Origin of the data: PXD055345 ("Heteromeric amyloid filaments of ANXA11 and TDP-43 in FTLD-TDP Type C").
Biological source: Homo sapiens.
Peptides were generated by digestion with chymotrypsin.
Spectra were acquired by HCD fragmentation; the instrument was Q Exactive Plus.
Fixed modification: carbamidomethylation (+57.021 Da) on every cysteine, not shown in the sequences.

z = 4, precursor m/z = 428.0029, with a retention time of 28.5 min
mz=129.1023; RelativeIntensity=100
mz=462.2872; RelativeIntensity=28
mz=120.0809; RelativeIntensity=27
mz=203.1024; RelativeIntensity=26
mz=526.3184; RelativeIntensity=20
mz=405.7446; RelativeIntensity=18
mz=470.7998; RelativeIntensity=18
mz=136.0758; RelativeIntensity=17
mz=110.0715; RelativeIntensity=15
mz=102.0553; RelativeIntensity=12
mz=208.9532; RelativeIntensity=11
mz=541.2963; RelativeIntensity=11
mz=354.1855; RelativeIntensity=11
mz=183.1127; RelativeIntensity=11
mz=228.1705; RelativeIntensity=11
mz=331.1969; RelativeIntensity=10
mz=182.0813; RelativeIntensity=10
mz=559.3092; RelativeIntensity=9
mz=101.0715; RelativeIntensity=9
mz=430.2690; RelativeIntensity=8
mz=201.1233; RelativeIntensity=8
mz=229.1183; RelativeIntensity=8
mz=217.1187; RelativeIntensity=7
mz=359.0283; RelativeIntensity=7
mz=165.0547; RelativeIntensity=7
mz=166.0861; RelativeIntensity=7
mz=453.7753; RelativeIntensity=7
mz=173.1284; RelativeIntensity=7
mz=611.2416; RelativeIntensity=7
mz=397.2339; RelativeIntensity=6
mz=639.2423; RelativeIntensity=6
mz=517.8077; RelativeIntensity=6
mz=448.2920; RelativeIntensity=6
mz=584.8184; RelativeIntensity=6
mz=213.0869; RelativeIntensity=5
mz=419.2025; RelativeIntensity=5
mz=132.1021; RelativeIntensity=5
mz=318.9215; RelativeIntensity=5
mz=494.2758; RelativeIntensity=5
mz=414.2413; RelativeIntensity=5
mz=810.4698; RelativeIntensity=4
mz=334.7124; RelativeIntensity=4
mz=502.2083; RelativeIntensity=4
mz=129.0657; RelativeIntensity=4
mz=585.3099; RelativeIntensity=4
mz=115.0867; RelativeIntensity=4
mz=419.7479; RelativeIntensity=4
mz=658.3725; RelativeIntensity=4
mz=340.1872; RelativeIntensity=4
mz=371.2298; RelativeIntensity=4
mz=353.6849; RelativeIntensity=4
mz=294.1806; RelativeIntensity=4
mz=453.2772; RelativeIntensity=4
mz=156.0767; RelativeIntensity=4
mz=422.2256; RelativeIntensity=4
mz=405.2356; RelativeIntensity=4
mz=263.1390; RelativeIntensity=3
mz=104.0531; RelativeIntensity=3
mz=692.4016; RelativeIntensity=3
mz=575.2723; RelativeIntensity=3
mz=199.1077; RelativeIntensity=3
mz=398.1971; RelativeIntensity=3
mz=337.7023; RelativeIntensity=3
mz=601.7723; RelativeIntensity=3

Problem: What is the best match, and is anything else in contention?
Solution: {"KKKVNPDLQVEVKPS": "secure, 99%"}

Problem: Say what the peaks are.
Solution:
101.0715 Imm-Q
102.0553 Imm-E
129.1023 b2++
201.1233 int(DL-CO)
203.1024 y2+
213.0869 int(PD)
228.1705 int(KV)
229.1183 int(DL)
331.1969 y3+
397.2339 b7-NH3++
405.7446 b7++
430.2690 y4+
453.2772 b8-H2O++
453.7753 b8-NH3++
462.2872 b8++
517.8077 b9-NH3++
526.3184 b9++
541.2963 y5-H2O+
559.3092 y5+
658.3725 y6+

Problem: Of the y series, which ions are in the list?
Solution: y2, y3, y4, y5 and y6.

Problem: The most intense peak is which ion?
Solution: m/z 129.1023 is identified as b2++, representing the first 2 residues (KK), charge 2+.